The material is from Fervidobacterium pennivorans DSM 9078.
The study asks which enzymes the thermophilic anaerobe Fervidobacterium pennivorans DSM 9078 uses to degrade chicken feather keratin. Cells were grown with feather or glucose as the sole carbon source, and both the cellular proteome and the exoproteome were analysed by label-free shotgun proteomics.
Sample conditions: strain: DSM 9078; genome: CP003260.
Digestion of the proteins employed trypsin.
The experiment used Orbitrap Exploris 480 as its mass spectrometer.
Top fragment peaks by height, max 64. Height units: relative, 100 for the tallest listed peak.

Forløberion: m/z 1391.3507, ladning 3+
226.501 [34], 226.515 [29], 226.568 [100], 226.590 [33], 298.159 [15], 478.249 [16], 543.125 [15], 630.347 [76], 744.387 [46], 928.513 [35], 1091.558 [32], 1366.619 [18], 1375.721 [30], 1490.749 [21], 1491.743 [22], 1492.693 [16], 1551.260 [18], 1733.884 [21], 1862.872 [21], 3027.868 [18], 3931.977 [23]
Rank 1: WKYPTGDEITSSPAIGSDGTIYVGSVDGNLYALNPDGTLK
Estimated confidence: 0.60
Neutral mass: 4171.030 Da
Explained peaks:
226.501 [34] [none], 226.515 [29] [none], 226.568 [100] [none], 226.590 [33] [none], 298.159 [15] [b_2-NH3], 478.249 [16] [b_3], 543.125 [15] [none], 630.347 [76] [y_6], 744.387 [46] [y_7], 928.513 [35] [y_9], 1091.558 [32] [y_10], 1366.619 [18] [none], 1375.721 [30] [y_13], 1490.749 [21] [y_14], 1491.743 [22] [y_14 13C], 1492.693 [16] [none], 1551.260 [18] [none], 1733.884 [21] [y_17], 1862.872 [21] [none], 3027.868 [18] [none], 3931.977 [23] [none]